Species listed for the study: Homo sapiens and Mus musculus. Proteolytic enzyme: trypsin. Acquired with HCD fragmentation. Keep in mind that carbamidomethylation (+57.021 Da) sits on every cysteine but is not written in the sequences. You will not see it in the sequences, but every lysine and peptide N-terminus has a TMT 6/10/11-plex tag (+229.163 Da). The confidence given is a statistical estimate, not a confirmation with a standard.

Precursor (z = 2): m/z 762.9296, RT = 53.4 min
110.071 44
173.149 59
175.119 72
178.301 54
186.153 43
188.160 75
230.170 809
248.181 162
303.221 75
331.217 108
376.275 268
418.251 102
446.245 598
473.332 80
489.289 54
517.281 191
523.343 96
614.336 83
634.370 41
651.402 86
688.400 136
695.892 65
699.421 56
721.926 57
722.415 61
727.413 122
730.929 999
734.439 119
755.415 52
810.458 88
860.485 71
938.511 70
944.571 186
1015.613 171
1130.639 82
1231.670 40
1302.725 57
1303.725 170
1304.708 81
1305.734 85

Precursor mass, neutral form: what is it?
Result 1523.845 Da; calc: (m/z − 1.00728) × 2.

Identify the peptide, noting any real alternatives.
TDAPLM[Oxidation]QFK 99%

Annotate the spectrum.
230.170 is intact tag, 303.221 is a1, 331.217 is b1, 376.275 is y1, 418.251 is a2, 446.245 is b2, 489.289 is a3, 517.281 is b3, 523.343 is y2, 614.336 is b4, 634.370 is y3-NH3, 651.402 is y3, 699.421 is a5, 727.413 is b5, 730.929 is parent-CH4SO++, 734.439 is y4-CH4SO, 810.458 is b6-CH4SO, 938.511 is b7-CH4SO, 944.571 is y6-CH4SO, 1015.613 is y7-CH4SO, 1130.639 is y8-CH4SO

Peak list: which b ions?
b1, b2, b3, b4 and b5.